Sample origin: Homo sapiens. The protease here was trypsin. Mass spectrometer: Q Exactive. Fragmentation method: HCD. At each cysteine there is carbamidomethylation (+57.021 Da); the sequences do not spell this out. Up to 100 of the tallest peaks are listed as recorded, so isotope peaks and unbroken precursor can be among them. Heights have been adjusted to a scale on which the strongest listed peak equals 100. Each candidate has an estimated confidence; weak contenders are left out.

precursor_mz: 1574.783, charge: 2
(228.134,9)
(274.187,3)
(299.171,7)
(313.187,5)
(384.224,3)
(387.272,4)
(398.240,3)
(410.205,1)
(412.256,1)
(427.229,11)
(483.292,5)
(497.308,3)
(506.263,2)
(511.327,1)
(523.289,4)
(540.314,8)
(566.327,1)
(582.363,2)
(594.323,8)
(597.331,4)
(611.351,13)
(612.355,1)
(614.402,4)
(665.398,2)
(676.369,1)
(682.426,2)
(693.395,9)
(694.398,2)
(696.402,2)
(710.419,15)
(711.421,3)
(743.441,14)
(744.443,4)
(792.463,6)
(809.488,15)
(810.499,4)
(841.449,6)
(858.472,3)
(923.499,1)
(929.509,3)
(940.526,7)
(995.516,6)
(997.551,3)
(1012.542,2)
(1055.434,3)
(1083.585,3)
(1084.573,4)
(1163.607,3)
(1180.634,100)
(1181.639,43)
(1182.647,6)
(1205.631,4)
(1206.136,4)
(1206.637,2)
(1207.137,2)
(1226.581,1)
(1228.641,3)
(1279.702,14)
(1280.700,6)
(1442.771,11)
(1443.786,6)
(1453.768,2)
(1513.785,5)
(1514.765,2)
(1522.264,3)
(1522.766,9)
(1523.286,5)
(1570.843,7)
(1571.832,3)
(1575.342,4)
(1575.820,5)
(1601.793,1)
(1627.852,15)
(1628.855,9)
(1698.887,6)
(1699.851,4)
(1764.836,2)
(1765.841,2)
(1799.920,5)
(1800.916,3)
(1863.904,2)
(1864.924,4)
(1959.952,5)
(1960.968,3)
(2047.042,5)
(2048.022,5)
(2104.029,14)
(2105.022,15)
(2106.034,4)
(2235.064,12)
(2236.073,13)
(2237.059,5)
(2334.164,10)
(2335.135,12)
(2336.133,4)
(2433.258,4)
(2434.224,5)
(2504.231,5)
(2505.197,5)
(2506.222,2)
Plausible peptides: no confident match
Measured neutral mass: 3147.551 Da